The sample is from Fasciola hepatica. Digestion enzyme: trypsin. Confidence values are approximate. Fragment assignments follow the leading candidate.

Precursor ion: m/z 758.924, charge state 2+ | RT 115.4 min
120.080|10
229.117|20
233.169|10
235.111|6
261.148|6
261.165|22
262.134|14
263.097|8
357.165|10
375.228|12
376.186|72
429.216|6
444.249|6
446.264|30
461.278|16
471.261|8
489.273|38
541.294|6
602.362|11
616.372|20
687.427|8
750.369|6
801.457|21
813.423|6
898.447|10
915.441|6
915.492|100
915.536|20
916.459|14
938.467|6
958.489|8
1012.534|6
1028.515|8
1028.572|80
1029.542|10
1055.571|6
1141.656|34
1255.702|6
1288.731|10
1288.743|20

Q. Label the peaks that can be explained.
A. 375.228 y3 +LDK, 446.264 y4 +A, 616.372 y6 +GL, 801.457 y8 +NA, 915.492 y9 +N, 1028.572 y10 +I, 1141.656 y11 +L, 1288.731 y12 +F, 229.117 b2 +ID, 376.186 b3 +F, 489.273 b4 +L, 602.362 b5 +I, 958.489 b9, 1255.702 b12 +LAL, 898.447 y9-NH3, 471.261 b4-H2O, 813.423 b7-NH3, 461.278 a4, 120.080 immonium F

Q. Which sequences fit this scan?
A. IDFLINNAGLALDK (confidence 99%)

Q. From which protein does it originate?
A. Dehydrogenase (D915_004362, A0A4E0RUZ0), residues 156 to 169.

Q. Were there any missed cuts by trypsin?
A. No.

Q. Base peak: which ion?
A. m/z 915.492, ion y9, the last 9 residues (NNAGLALDK), charge 1+.

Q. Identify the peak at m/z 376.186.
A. At m/z 376.186 the ion is b3, which denotes the first 3 residues (IDF), charge 1+.